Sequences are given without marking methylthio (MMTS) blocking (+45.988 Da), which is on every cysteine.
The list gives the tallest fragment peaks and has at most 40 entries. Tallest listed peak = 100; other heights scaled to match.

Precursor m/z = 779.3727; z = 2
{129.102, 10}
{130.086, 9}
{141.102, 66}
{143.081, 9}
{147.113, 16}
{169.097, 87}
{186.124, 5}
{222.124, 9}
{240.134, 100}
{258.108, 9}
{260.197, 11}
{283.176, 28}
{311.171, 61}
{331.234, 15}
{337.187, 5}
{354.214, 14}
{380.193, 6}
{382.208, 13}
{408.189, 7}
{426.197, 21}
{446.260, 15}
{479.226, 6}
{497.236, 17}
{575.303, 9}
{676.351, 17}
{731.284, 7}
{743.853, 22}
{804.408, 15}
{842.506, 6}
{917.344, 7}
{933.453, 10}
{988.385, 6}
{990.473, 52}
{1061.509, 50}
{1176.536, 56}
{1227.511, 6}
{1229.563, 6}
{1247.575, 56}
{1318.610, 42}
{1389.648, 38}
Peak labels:
147.113  y1 +K
260.197  y2 +L
331.234  y3 +A
446.260  y4 +D
575.303  y5 +E
676.351  y6 +T
804.408  y7 +Q
933.453  y8 +E
990.473  y9 +G
1061.509  y10 +A
1176.536  y11 +D
1247.575  y12 +A
1318.610  y13 +A
1389.648  y14 +A
743.853  y15(2+) +P
169.097  b2 +AP
240.134  b3 +A
311.171  b4 +A
382.208  b5 +A
497.236  b6 +D
1227.511  b13
129.102  y1-H2O
130.086  y1-NH3
1229.563  y12-H2O
222.124  b3-H2O
479.226  b6-H2O
141.102  a2
283.176  a4
354.214  a5
143.081  AA internal
258.108  EQ internal
426.197  PAAAD internal
Sequence: APAAADAGEQTEDALK
Reliability: 99%
Calculated mass: 1556.7318 Da
Mass error: -0.6 ppm
Cleavages seen: 15 of 15
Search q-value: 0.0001
Residues whose order the peaks leave open: none

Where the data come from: The material is from Marchantia polymorpha. The digest was prepared with trypsin. These are HCD spectra acquired on Orbitrap Exploris 480.